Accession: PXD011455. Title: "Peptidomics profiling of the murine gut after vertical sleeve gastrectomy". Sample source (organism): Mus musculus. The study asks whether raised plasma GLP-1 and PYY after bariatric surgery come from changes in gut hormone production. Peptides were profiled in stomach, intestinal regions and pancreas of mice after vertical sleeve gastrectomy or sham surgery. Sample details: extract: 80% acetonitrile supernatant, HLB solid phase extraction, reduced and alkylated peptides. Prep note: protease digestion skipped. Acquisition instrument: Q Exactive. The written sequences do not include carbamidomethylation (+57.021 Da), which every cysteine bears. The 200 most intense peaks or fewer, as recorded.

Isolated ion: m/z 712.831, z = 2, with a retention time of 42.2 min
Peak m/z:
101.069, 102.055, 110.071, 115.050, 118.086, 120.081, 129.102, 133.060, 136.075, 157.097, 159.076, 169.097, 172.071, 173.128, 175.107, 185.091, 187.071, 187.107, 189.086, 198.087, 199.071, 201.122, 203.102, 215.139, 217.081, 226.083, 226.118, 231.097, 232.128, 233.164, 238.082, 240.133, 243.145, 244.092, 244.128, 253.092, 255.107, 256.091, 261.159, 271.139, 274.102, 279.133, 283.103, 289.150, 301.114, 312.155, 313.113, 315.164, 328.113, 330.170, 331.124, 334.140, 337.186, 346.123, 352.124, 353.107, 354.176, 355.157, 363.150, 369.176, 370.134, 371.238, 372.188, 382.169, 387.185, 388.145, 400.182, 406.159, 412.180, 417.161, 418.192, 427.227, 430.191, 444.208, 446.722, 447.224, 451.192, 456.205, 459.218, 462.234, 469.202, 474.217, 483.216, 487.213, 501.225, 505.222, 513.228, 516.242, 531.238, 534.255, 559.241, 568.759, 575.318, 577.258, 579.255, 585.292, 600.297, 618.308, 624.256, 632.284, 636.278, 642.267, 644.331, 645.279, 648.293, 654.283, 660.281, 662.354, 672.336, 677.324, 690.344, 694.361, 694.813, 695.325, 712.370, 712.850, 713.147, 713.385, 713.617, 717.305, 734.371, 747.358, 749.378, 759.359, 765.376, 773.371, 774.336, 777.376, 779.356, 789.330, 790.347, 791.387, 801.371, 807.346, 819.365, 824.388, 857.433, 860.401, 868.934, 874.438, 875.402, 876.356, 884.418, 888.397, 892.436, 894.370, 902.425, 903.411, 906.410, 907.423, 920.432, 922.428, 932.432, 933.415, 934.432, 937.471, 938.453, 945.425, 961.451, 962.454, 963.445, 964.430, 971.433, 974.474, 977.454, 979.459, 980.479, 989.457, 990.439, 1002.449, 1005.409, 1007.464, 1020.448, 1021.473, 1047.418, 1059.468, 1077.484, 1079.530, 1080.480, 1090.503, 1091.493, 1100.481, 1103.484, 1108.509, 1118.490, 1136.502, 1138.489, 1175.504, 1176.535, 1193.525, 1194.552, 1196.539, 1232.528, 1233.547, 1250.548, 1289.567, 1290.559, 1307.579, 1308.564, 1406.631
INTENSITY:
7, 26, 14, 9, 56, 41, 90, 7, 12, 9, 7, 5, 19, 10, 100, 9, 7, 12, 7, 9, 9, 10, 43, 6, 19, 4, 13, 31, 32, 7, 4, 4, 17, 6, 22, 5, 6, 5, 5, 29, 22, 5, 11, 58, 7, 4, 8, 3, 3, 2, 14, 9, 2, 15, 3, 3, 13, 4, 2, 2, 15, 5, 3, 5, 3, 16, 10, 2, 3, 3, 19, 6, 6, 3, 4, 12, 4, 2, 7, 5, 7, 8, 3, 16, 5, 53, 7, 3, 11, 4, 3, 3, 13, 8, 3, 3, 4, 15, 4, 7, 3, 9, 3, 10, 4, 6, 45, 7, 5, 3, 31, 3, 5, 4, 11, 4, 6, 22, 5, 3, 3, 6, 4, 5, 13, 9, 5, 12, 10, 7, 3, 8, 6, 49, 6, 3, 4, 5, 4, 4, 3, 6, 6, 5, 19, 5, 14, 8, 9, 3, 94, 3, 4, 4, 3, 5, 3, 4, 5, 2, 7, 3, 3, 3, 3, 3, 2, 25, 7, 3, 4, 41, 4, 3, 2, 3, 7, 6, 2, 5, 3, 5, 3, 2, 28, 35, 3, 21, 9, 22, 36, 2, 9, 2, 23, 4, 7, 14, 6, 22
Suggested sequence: TEDKGEFLSEGGGV
Conf.: very high
Calculated mass: 1423.6467 Da | Intensity explained: 62% | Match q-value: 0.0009 | Source protein: Fibrinogen alpha chain (Fga, E9PV24) | Measured neutral mass: 1423.647 Da | Residues the ladder does not order: T1-E2
Identified fragments: imm E 102.06, internal-GG 115.05, y1 118.09, imm F 120.08, y2-H2O 157.10, internal-GE-CO 159.08, internal-GGG 172.07, internal-LS-CO 173.13, y2 175.11, internal-GE 187.07, internal-SE-CO 189.09, internal-SE-H2O 199.07, internal-LS 201.12, a2 203.10, internal-SE 217.08, internal-EGG-H2O 226.08, b2 231.10, y3 232.13, internal-FL-CO 233.16, internal-EGG 244.09, internal-DK 244.13, internal-SEG-H2O 256.09, internal-FL 261.16, y4-H2O 271.14, internal-SEG 274.10, y4 289.15, internal-EGGG 301.11, internal-KGE 315.16, b3-H2O 328.11, internal-SEGG 331.12, internal-GEF 334.14, b3 346.12, internal-LSEG 387.19, y5-H2O 400.18, y5 418.19, internal-EDKG 430.19, internal-GEFL 447.22, b4-H2O 456.21, internal-KGEF 462.23, b4 474.22, y6-H2O 487.21, y6 505.22, b5-H2O 513.23, b5 531.24, b10++ 568.76, y7-H2O 600.30, y7 618.31, a6 632.28, b6-H2O 642.27, b13-H2O++ 645.28, b13++ 654.28, b6 660.28, y8-H2O 747.36, y8 765.38, a7 779.36, b7-H2O 789.33, b7 807.35, a8 892.44, b8-H2O 902.43, b8-NH3 903.41, b8 920.43, b9-H2O 989.46, b9-NH3 990.44, b9 1007.46, y11 1079.53, a10 1108.51, b10-H2O 1118.49, b10 1136.50, b11 1193.53, y12 1194.55, b12-H2O 1232.53, b12 1250.55, b13-H2O 1289.57, b13 1307.58